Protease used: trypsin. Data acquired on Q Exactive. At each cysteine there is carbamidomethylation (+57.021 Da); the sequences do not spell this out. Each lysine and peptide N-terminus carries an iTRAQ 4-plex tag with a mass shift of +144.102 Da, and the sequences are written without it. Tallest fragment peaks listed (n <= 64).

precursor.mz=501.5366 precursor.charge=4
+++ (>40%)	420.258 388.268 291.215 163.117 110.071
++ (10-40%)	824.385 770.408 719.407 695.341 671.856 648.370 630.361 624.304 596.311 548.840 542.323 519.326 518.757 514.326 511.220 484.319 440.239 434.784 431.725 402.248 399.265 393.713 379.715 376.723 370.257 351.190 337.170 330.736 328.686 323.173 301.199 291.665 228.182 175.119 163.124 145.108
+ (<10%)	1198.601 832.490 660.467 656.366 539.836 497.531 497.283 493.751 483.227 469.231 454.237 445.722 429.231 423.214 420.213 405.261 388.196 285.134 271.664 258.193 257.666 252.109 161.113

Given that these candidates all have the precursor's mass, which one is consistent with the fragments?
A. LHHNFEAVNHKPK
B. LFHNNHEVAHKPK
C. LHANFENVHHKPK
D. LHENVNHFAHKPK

B, namely LFHNNHEVAHKPK.

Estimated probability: 0.99
Fragment annotation: {"imm H": 110.071, "cleaved tag": 145.108, "b1": 258.193, "b3++": 271.664, "y1": 291.215, "b4++": 328.686, "y3++": 330.736, "y2-H2O": 370.257, "y2": 388.268, "y4++": 399.265, "b2": 405.261, "y5++": 434.784, "b6-NH3++": 445.722, "b6++": 454.237, "y6++": 484.319, "prec-NH3++++": 497.283, "prec-NH3++++ M+1": 497.531, "a3": 514.326, "b7++": 518.757, "y7-H2O++": 539.836, "b3": 542.323, "y7++": 548.840, "b4": 656.366, "y3": 660.467, "b5": 770.408}